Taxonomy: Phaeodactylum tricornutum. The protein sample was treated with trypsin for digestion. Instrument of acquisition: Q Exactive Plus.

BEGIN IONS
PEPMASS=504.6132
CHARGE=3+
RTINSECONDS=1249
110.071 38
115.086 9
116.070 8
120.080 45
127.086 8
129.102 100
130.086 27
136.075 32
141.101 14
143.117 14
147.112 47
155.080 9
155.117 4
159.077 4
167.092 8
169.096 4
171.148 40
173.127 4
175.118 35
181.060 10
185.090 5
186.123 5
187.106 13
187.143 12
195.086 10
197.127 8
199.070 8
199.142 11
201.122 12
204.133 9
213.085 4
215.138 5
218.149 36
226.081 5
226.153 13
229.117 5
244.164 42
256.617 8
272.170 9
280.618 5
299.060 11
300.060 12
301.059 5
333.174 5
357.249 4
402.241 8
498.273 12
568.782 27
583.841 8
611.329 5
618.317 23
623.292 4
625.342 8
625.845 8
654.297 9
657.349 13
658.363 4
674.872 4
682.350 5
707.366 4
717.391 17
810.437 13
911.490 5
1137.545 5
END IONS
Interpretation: VVDLM[+15.9949]KHVAAVDAK
Estimated probability: 90%
Modified residues: oxidation on M5
Calculated monoisotopic mass: 1510.8177 Da
Mass error: +0.0 ppm
Share of listed intensity explained: 41%
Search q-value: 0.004
Source protein: Glyceraldehyde-3-phosphate dehydrogenase (GapC1, Q9M7R4)
Location: 363-376
Observed mass: 1510.818 Da
Order taken from the database: D3-K6, H7-V11
Peaks accounted for: y(1) +K (147.112) | y(2) +A (218.149) | y(3) +D (333.174) | y(3)(2+) (167.092) | y(8) (810.437) | y(12)(2+) (657.349) | b(2) +VV (199.142) | y(1)-H2O (129.102) | y(1)-NH3 (130.086) | y(2)-NH3 (201.122) | y(12)-CH4SO(2+) (625.342) | a(2) (171.148) | imm(H) (110.071) | y(12)-CH4SO(2+)+i (625.845)